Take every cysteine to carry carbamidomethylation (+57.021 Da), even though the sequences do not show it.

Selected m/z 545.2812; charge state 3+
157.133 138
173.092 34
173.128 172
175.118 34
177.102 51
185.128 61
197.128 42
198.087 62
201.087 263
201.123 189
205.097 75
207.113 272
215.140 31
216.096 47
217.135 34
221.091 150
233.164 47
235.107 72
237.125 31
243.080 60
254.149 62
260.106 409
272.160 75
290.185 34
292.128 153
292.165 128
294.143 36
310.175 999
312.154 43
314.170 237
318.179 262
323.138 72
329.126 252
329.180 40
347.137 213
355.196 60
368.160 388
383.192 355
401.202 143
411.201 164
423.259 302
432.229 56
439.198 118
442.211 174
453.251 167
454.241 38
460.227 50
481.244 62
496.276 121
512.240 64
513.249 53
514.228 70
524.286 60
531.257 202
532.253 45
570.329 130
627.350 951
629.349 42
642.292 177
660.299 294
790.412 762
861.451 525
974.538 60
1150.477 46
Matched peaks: 157.133 = internal-IA-CO, 173.092 = internal-AE-CO, 173.128 = internal-SI-CO, 177.102 = internal-GF-CO, 185.128 = internal-IA, 198.087 = internal-QS-H2O, 201.087 = internal-AE, 201.123 = internal-SI, 205.097 = internal-GF, 207.113 = internal-AY-CO, 216.096 = internal-QS, 221.091 = internal-YG, 235.107 = internal-AY, 243.080 = b2-NH3, 254.149 = internal-SIA-H2O, 260.106 = b2, 272.160 = internal-SIA, 292.128 = internal-AYG, 292.165 = y2-H2O, 310.175 = y2, 314.170 = internal-IAE, 318.179 = internal-GFI, 329.126 = b3-H2O, 329.180 = internal-QSI, 347.137 = b3, 368.160 = internal-YGF, 401.202 = internal-SIAE, 423.259 = y3, 432.229 = a4, 439.198 = internal-AYGF, 442.211 = b4-H2O, 460.227 = b4, 481.244 = internal-YGFI, 513.249 = b5-H2O, 514.228 = b5-NH3, 531.257 = b5, 570.329 = y4, 627.350 = y5, 642.292 = b6-H2O, 660.299 = b6, 790.412 = y6, 861.451 = y7, 974.538 = y8
Matches: {"MQSIAELAYGFIYK": "99%"}
Elemental formula: C77H116N16O21S
Backbone bonds with an ion: 11 of 13
Observed mass: 1632.822 Da
Order not shown by the fragments: M1-Q2, Y13-K14

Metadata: The study covers Alteromonas macleodii and Ruegeria pomeroyi DSS-3. Proteolysis was carried out with trypsin. Acquisition was done on Orbitrap Fusion.